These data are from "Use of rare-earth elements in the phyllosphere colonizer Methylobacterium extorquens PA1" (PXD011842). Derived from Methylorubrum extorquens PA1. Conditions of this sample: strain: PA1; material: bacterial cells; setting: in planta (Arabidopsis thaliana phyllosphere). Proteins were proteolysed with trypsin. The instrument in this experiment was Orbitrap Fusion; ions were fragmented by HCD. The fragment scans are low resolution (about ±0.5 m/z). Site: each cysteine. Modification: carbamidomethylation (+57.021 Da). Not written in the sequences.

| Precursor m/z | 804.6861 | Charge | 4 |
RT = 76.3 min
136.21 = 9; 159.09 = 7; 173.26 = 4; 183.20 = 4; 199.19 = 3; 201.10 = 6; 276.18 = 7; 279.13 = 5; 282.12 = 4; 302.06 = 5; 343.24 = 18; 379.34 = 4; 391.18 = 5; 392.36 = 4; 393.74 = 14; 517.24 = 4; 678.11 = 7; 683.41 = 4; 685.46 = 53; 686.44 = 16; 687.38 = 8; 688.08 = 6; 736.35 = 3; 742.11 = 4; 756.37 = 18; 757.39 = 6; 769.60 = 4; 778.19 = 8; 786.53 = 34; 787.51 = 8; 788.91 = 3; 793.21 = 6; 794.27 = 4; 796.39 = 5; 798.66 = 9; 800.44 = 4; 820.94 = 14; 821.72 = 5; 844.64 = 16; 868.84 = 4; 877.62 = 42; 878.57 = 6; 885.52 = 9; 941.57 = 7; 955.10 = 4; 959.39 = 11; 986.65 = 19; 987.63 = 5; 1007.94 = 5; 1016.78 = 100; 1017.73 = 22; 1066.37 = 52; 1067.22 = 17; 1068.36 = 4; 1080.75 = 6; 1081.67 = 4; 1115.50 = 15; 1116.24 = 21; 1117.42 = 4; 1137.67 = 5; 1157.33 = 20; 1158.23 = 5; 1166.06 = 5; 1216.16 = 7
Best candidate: GAAGARPLYSSADRPGLIYDVVTVTPASLAAR, almost certain, 99%
Precursor error: +1.7 ppm
Matched intensity: 62%
Neutral mass: 3214.715 Da
Order taken from the database: G1-L17, P26-A27, S28-R32
Marked peaks:
mz,ion
517.24,y5
685.46,y7
343.24,y7^2+
786.53,y8
393.74,y8^2+
885.52,y9
986.65,y10
820.94,b17^2+
877.62,b18^2+
959.39,b19^2+
1016.78,b20^2+
1066.37,b21^2+
1115.50,b22^2+
778.19,b23^3+
844.64,b25^3+
1157.33,b23-18^2+
136.21,imm(Y)
686.44,y7 13C
787.51,y8 13C
987.63,y10 13C